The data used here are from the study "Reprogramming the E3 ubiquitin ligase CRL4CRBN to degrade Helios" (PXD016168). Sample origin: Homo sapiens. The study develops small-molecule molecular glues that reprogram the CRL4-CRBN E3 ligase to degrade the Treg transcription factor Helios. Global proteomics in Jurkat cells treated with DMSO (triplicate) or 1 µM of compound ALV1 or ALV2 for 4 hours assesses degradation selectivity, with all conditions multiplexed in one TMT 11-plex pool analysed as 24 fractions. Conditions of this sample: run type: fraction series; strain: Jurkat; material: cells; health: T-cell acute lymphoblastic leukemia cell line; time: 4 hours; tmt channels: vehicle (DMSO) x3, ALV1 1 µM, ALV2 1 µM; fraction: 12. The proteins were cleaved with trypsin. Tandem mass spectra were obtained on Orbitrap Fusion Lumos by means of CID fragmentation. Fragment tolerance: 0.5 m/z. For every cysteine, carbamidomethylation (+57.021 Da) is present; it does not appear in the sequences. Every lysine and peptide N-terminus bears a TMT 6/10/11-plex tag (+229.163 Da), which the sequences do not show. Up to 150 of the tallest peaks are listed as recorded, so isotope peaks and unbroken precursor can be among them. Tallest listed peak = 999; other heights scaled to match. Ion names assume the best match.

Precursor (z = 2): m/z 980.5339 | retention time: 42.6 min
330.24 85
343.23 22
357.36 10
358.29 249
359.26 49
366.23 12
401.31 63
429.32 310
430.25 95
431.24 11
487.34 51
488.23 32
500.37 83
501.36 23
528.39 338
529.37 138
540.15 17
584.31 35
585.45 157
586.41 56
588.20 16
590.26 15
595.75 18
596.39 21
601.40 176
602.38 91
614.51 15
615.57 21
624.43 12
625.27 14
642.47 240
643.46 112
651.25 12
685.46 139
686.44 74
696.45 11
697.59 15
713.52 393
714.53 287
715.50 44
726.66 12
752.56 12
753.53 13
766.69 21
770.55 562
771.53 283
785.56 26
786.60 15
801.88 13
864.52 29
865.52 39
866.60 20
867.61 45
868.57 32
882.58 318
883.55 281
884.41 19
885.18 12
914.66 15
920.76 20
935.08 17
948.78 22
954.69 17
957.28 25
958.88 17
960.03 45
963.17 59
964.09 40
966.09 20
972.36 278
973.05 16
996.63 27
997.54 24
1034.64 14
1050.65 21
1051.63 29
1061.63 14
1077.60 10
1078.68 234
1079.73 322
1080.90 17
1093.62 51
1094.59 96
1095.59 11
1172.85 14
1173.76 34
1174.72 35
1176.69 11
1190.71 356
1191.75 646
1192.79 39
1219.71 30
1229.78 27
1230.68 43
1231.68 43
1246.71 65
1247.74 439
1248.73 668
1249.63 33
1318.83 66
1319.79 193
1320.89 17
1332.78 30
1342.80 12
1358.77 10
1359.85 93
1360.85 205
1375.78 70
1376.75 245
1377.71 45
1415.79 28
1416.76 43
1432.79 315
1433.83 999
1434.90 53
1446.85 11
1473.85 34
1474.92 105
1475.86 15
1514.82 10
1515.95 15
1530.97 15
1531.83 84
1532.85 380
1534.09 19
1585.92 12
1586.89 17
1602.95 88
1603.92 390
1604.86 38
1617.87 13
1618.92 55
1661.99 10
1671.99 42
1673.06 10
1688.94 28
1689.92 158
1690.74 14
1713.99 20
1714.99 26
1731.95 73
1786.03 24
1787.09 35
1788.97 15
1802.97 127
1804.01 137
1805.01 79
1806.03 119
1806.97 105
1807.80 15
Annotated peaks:
a1	330.24
y3	343.23
b1	358.29
b1 isotope	359.26
a2	401.31
b2	429.32
y5	487.34
a3	500.37
b3	528.39
b3 isotope	529.37
y6-NH3	584.31
b4	585.45
b4 isotope	586.41
y6	601.40
y6 isotope	602.38
b5	642.47
b5 isotope	643.46
a6	685.46
b6	713.52
b7	770.55
b7 isotope	771.53
y8	785.56
y8 isotope	786.60
y9-H2O	864.52
y9-NH3	865.52
y9-NH3 isotope	866.60
b8	867.61
y9	882.58
parent-NH3^2	972.36
y10	996.63
a10	1050.65
b10	1078.68
y11	1093.62
y12-NH3	1173.76
y12	1190.71
y13-NH3	1230.68
b12	1246.71
y13	1247.74
y14	1318.83
b13	1359.85
y15	1375.78
y16-NH3	1415.79
y16	1432.79
b14	1473.85
y17	1531.83
y18	1602.95
b17-NH3	1671.99
b17-NH3 isotope	1673.06
b17	1688.94
b18	1786.03
Match: QAVGGAGPPNPAINGSAPR
Reliability: 0.99
Lower-ranked matches: -
Modifications: only the fixed ones | Chemical formula: C81[13C]4H139N26[15N]O26 | Theoretical neutral mass: 1959.0489 Da | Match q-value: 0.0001 | Precursor neutral mass: 1959.053 Da | Residues whose order the peaks leave open: G15-S16